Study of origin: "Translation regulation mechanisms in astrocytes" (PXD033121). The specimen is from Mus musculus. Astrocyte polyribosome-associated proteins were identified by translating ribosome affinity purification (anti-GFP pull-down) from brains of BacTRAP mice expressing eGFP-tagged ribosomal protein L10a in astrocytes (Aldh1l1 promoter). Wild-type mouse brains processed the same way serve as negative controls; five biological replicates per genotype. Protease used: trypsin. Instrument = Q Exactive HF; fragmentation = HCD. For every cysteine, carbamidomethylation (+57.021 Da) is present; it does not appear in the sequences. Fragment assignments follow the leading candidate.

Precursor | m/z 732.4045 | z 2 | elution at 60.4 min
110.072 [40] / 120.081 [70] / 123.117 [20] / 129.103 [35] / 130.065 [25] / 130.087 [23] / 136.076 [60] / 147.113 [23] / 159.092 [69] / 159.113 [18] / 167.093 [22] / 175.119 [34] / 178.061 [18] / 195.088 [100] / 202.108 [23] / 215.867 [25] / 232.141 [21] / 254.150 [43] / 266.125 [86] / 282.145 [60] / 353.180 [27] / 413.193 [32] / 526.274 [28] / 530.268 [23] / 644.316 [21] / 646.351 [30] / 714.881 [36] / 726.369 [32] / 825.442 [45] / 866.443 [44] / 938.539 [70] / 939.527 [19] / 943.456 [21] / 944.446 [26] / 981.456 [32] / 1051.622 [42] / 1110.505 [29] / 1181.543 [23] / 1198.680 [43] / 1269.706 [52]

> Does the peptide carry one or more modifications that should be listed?
None to report.

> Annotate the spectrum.
175.119 -> y1+ +R, 726.369 -> y6+, 825.442 -> y7+ +V, 938.539 -> y8+ +L, 1051.622 -> y9+ +I, 1198.680 -> y10+ +F, 1269.706 -> y11+ +A, 195.088 -> b2+ +GH, 266.125 -> b3+ +A, 413.193 -> b4+ +F, 526.274 -> b5+ +I, 167.093 -> a2+, 110.072 -> immonium H, 120.081 -> immonium F, 136.076 -> immonium Y

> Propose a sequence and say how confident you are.
GHAFILVYSITSR - secure

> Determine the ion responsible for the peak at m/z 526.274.
Assignment for m/z 526.274: b5+, i.e. the first 5 residues (GHAFI), charge 1+.

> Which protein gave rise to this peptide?
GTP-binding protein Di-Ras2 (Diras2, Q5PR73), residues 79 to 91.